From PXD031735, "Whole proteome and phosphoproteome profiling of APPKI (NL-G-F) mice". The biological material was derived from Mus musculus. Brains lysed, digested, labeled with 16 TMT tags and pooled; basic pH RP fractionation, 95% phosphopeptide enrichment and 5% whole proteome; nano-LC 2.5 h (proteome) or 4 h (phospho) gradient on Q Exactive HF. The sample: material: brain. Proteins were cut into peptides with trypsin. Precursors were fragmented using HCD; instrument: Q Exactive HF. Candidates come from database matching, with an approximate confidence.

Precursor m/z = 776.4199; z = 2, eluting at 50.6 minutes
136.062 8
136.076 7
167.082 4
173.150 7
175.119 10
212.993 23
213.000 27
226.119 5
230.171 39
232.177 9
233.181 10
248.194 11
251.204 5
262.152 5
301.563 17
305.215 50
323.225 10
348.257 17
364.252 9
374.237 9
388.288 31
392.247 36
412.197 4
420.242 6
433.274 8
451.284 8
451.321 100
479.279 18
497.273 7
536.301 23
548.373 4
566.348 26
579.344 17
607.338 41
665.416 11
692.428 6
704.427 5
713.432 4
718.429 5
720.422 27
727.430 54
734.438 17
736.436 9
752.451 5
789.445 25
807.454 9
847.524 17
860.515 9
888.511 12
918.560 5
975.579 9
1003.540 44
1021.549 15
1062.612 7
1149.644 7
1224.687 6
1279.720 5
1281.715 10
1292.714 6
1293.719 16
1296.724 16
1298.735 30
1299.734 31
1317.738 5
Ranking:
- [+304.2071]-SSGALS[+79.9663]VDK[+304.2071] | 99%
Formula: C51[13C]14H113N12[15N]4O24P
Calculated mass: 1550.8202 Da
Backbone bonds with an ion: 8 of 8
Protein: Microtubule-associated protein 4 (Map4, P27546)
Fragment annotation: y1 +K[+304.2071] at 451.321 | y2 +D at 566.348 | y3 +V at 665.416 | b1 +[+304.2071]-S at 392.247 | b2 +S at 479.279 | b3 +G at 536.301 | b4 +A at 607.338 | b5 +L at 720.422 | y4-98 at 734.438 | y5-98 at 847.524 | y6-98 at 918.560 | y7-98 at 975.579 | y8-98 at 1062.612 | b6-98 at 789.445 | b7-98 at 888.511 | b8-98 at 1003.540 | a1 at 364.252 | a2 at 451.284 | a4 at 579.344 | a5 at 692.428 | precursor-98^2 at 727.430 | tag ion at 305.215